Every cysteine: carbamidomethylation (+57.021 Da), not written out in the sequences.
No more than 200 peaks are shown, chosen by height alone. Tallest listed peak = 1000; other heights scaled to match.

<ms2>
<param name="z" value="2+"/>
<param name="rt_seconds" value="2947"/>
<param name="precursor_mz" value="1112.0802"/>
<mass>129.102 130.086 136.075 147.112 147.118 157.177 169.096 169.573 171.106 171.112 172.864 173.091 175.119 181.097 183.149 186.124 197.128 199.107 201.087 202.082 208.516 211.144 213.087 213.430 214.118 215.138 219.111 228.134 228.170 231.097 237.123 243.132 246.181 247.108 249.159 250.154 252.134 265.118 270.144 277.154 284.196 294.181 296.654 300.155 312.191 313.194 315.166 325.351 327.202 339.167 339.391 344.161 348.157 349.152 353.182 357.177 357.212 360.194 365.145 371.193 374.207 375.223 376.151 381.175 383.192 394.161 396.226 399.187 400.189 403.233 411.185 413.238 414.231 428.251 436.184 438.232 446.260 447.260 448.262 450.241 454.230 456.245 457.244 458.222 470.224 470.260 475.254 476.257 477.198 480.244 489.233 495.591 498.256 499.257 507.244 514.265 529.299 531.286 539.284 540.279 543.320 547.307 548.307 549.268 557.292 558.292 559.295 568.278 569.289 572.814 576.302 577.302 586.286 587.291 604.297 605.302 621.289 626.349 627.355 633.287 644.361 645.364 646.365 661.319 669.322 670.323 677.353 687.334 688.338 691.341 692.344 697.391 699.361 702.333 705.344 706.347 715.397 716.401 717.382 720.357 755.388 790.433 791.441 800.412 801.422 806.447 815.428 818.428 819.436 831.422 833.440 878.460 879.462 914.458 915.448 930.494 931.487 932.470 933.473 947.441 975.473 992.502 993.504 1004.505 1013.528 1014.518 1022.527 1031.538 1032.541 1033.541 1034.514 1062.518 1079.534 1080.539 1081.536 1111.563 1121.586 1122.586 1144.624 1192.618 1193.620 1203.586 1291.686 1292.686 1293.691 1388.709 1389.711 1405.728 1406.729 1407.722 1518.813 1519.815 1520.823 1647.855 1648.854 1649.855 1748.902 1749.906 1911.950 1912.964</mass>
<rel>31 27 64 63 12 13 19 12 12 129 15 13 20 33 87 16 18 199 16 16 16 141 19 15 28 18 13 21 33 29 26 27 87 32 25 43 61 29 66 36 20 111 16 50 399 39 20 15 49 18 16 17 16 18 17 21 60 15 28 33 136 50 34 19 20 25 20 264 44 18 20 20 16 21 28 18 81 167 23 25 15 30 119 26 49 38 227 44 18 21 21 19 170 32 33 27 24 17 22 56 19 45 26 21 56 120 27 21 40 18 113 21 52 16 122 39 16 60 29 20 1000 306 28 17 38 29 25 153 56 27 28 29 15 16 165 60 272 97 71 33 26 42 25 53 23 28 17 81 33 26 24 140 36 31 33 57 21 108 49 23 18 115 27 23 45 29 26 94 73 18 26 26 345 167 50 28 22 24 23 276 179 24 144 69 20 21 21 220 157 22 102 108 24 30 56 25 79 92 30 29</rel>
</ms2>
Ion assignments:
147.112,y1 +K
246.181,y2 +V
375.223,y3 +E
446.260,y4 +A
547.307,y5 +T
644.361,y6 +P
715.397,y7 +A
878.460,y8 +Y
992.502,y9 +N
1079.534,y10 +S
1192.618,y11 +I
1291.686,y12 +V
1405.728,y13 +N
1518.813,y14 +I
1647.855,y15 +E
1748.902,y16 +T
1911.950,y17 +Y
199.107,b2 +TP
312.191,b3 +L
475.254,b4 +Y
576.302,b5 +T
705.344,b6 +E
818.428,b7 +I
932.470,b8 +N
1031.538,b9 +V
1144.624,b10 +I
129.102,y1-H2O
130.086,y1-NH3
228.170,y2-H2O
357.212,y3-H2O
428.251,y4-H2O
529.299,y5-H2O
626.349,y6-H2O
697.391,y7-H2O
975.473,y9-NH3
1388.709,y13-NH3
815.428,y15-H2O²⁺
181.097,b2-H2O
294.181,b3-H2O
457.244,b4-H2O
558.292,b5-H2O
687.334,b6-H2O
800.412,b7-H2O
914.458,b8-H2O
915.448,b8-NH3
1013.528,b9-H2O
1014.518,b9-NH3
171.112,a2
284.196,a3
447.260,a4
548.307,a5
677.353,a6
790.433,a7
169.096,int(AP)
173.091,int(TA)
183.149,int(PL-CO)
186.124,int(NV-CO)
201.087,int(AE)
202.082,int(SN)
211.144,int(PL)
213.087,int(TE-H2O)
214.118,int(NV)
215.138,int(EI-CO)
228.134,int(IN)
231.097,int(TE)
237.123,int(YT-CO)
243.132,int(EI)
247.108,int(YT-H2O)
249.159,int(LY-CO)
252.134,int(APT-H2O)
265.118,int(YT)
270.144,int(APT)
277.154,int(LY)
300.155,int(AEV)
315.166,int(ISN)
327.202,int(INV)
339.167,int(EIN-H2O)
349.152,int(NYA)
357.177,int(EIN)
365.145,int(SNY)
374.207,int(PLY)
376.151,int(YTE-H2O)
394.161,int(YTE)
399.187,int(PTAE)
414.231,int(NVIS)
436.184,int(SNYA)
456.245,int(EINV)
458.222,int(TEIN)
498.256,int(PTAEV)
507.244,int(LYTE)
604.297,int(PLYTE)
717.382,int(PLYTEI)
136.075,Y immonium
313.194,b3 iso1
400.189,int(PTAE) iso1
448.262,a4 iso1
476.257,b4 iso1
499.257,int(PTAEV) iso1
559.295,b5-H2O iso1
577.302,b5 iso1
605.302,int(PLYTE) iso1
627.355,y6-H2O iso1
645.364,y6 iso1
646.365,y6 iso2
688.338,b6-H2O iso1
706.347,b6 iso1
716.401,y7 iso1
791.441,a7 iso1
801.422,b7-H2O iso1
819.436,b7 iso1
879.462,y8 iso1
933.473,b8 iso1
993.504,y9 iso1
1032.541,b9 iso1
1033.541,b9 iso2
1080.539,y10 iso1
1081.536,y10 iso2
1193.620,y11 iso1
1292.686,y12 iso1
1293.691,y12 iso2
1389.711,y13-NH3 iso1
1406.729,y13 iso1
1407.722,y13 iso2
1519.815,y14 iso1
1520.823,y14 iso2
1648.854,y15 iso1
1649.855,y15 iso2
1749.906,y16 iso1
1912.964,y17 iso1
Match: TPLYTEINVISNYAPTAEVK (99%)
Modified residues: none | Elemental formula: C101H159N23O33 | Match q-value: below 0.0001 | Order taken from the database: T1-P2

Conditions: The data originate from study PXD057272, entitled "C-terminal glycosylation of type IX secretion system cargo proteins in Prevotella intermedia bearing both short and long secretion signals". Sample species: Prevotella intermedia ATCC 25611 = DSM 20706. Sample conditions: strain: ATCC 25611; medium: brain-heart infusion and tryptic soy broth with hemin, vitamin K and cysteine; time: 24 h growth. The protein sample was treated with trypsin for digestion. What were the spectra measured on? Orbitrap Fusion Lumos.